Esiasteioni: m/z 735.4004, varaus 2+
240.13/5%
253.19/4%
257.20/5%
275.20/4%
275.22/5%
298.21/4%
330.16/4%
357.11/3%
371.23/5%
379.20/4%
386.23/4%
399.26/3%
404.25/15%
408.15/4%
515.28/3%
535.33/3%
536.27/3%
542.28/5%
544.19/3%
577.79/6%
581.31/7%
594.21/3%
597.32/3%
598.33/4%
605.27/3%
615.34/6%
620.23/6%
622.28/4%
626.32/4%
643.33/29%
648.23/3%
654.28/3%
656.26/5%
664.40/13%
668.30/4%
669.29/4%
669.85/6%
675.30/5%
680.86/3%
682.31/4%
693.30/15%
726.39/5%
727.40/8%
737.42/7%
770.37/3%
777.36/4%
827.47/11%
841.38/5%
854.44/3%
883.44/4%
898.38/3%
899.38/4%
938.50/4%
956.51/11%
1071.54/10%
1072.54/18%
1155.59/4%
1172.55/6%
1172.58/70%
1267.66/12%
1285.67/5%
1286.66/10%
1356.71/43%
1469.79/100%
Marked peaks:
330.16: internal-LTD
371.23: internal-IEK
399.26: b4
404.25: y3
536.27: y8++
577.79: y9-H2O++
615.34: a6
643.33: b6
664.40: y5
669.85: y11-H2O++
726.39: precursor-H2O++
827.47: y6
938.50: y7-H2O
956.51: y7
1071.54: y8
1172.58: y9
1267.66: y10-H2O
1285.67: y10
1356.71: y11
1469.79: precursor
Candidate: IALTDEYFIEKK (99%)
Modifications: none
Formula: C69H108N14O21
Monoisotopic mass: 1468.7813 Da
Intensity explained: 63%
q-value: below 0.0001
Protein match: Citrate synthase (gltA, Q57CZ1)
Taxon: Brucella abortus
Precursor neutral mass: 1468.786 Da
Order taken from the database: F8-I9, E10-K12

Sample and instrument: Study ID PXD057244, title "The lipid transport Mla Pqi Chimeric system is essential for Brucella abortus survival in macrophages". Taxonomy: Brucella abortus. Sample conditions: material: cell lysate; extract: Strep-tag affinity pull-down of MpcA (MagStrep XT beads). Protein digestion was performed with trypsin. Note that the instrument was timsTOF Pro.